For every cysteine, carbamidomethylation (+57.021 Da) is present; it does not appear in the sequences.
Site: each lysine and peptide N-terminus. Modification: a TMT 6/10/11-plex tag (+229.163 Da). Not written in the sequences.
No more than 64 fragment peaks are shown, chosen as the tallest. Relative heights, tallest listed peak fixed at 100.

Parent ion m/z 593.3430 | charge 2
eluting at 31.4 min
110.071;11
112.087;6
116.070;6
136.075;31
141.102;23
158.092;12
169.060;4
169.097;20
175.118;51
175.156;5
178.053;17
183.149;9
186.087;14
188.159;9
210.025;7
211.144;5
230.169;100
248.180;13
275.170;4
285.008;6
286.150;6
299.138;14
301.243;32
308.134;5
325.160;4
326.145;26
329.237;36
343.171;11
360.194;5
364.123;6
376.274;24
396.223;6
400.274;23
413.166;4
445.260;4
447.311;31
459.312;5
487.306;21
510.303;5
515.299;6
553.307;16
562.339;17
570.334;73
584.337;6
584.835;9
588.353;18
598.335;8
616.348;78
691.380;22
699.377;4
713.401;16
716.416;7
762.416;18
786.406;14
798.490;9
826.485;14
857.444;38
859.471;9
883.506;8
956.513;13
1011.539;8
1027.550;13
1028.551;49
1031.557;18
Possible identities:
* VASEPIGQR (99%)
Modified residues: only the fixed ones
Molecular formula: C48[13C]4H89N14[15N]O16
Precursor neutral mass: 1184.671 Da
Order taken from the database: none
Fragment matches: 175.118: y1+ | 360.194: y3+ | 570.334: y5+ | 699.377: y6+ | 786.406: y7+ | 857.444: y8+ | 329.237: b1+ | 400.274: b2+ | 487.306: b3+ | 616.348: b4+ | 713.401: b5+ | 826.485: b6+ | 883.506: b7+ | 158.092: y1-NH3+ | 286.150: y2-NH3+ | 343.171: y3-NH3+ | 553.307: y5-NH3+ | 598.335: b4-H2O+ | 301.243: a1+ | 459.312: a3+ | 588.353: a4+ | 798.490: a6+ | 584.337: parent-H2O++ | 183.149: int. PI-CO | 186.087: int. GQ | 211.144: int. PI | 396.223: int. PIGQ | 112.087: immonium R-NH3 | 230.169: cleaved tag | 584.835: parent-H2O++ 13C

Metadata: Protease used: trypsin.